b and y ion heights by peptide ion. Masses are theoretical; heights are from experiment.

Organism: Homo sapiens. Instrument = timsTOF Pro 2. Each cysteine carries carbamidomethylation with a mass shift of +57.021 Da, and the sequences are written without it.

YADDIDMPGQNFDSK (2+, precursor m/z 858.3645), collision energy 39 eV
349.172 44 y3
350.135 42 b3
465.162 67 b4
496.240 48 y4
578.246 81 b5
610.283 80 y5
693.273 100 b6
738.342 43 y6
795.363 56 y7
824.313 60 b7
892.416 92 y8
921.366 62 b8
978.387 38 b9
1023.456 37 y9
1106.446 35 b10
1138.483 44 y10
1251.567 27 y11
1481.621 7 y13
1482.584 7 b13

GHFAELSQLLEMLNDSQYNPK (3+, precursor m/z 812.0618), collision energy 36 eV
244.166 83 y2
342.156 66 b3
358.208 68 y3
492.251 100 b9++
521.272 63 y4
542.236 76 b5
548.793 62 b10++
613.314 76 b11++
649.330 37 y5
655.320 44 b6
669.803 50 y11++
736.362 40 y6
742.352 9 b7
851.389 86 y7
870.410 36 b8
890.433 48 y15++
893.427 86 b16++
965.432 40 y8
983.495 16 b9
1038.988 57 b18++
1078.516 44 y9
1096.579 56 b10
1209.557 48 y10
1338.599 30 y11

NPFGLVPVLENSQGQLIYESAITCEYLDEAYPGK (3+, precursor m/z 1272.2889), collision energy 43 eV
301.187 100 y3
464.250 55 y4
529.277 22 b5
628.345 38 b6
664.330 69 y6
858.893 91 y15++
937.551 10 b9
1344.578 26 y11
1445.625 37 y12
1580.807 50 b15

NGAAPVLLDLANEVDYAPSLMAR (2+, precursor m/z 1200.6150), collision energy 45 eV
314.146 86 b4
377.197 55 y3
510.267 51 b6
623.351 41 b7
674.365 100 y6
736.435 45 b8
745.403 31 y7
851.462 52 b9
964.546 35 b10
1023.493 47 y9
1149.626 45 b12
1377.737 19 b14
1549.768 18 y14

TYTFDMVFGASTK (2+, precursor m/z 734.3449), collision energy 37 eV
248.160 32 y2
366.166 80 b3
406.230 68 y4
463.251 42 y5
610.320 92 y6
628.261 33 b5
709.388 77 y7
759.302 23 b6
840.428 54 y8
955.455 100 y9
1102.524 24 y10
1203.571 77 y11

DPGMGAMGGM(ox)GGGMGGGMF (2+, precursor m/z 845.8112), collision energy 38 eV
270.108 55 b3
297.127 38 y2
354.148 11 y3
401.149 100 b4
411.170 22 y4
458.170 26 b5
468.191 44 y5
529.208 48 b6
599.232 35 y6
656.253 42 y7
660.248 36 b7
713.275 34 y8
717.269 26 b8
770.296 33 y9
774.291 18 b9
917.331 54 y10
921.326 51 b10
978.348 7 b11
1031.374 28 y12
1035.369 12 b12
1092.391 49 b13
1162.415 33 y13
1223.431 32 b14
1280.453 26 b15
1290.473 15 y15
1337.474 31 b16
1394.496 30 b17

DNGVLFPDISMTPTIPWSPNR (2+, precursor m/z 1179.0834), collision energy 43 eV
473.247 78 y4
646.320 64 b6
756.379 100 y6
1058.515 37 b10
1067.563 72 y9
1299.651 18 y11
1387.656 44 b13

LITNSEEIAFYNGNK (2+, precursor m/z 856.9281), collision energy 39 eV
227.175 50 b2
261.156 20 y2
318.177 25 y3
328.223 18 b3
432.220 55 y4
442.266 20 b4
529.298 18 b5
595.283 51 y5
658.341 21 b6
742.352 49 y6
787.383 26 b7
813.389 100 y7
900.467 17 b8
926.473 18 y8
971.504 21 b9
1055.516 30 y9
1118.573 16 b10
1184.558 3 y10
1271.590 32 y11
1281.636 16 b11
1385.633 7 y12
1486.681 24 y13

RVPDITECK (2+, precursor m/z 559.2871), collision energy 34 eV
307.143 100 y2
468.257 99 b4
537.234 95 y4
581.341 59 b5
682.388 39 b6
811.431 61 b7
862.398 48 y7
971.461 42 b8

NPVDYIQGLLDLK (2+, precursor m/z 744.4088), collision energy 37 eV
260.197 51 y2
311.171 55 b3
375.224 100 y3
426.198 18 b4
488.308 39 y4
589.262 47 b5
658.413 47 y6
702.346 27 b6
786.472 30 y7
887.426 41 b8
899.556 41 y8
1062.619 50 y9
1177.646 44 y10

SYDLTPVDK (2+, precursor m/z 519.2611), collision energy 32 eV
251.103 59 b2
262.140 100 y2
361.208 68 y3
366.130 99 b3
458.261 70 y4
559.309 7 y5
672.393 61 y6
677.314 37 b6
776.383 39 b7
787.420 51 y7

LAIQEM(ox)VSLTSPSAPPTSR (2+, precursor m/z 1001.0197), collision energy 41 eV
298.213 31 b3
426.271 32 b4
460.251 35 y4
555.314 40 b5
557.304 100 y5
628.341 28 y6
702.349 38 b6
715.373 47 y7
812.426 38 y8
888.450 5 b8
899.458 28 y9
1000.506 43 y10
1001.534 71 b9
1102.581 13 b10
1113.590 42 y11
1189.613 27 b11
1200.622 26 y12
1444.735 12 b14
1575.768 12 y15

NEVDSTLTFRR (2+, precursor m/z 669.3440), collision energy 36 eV
244.093 100 b2
343.161 56 b3
478.288 34 y3
579.336 51 y4
692.420 66 y5
860.400 35 b8
995.527 50 y8
1163.569 31 b10

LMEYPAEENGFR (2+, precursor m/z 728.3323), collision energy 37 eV
245.132 60 b2
322.187 13 y2
374.174 46 b3
379.209 32 y3
493.252 62 y4
537.238 22 b4
622.294 38 y5
751.337 26 y6
822.374 77 y7
919.427 100 y8
1082.490 23 y9
1211.533 45 y10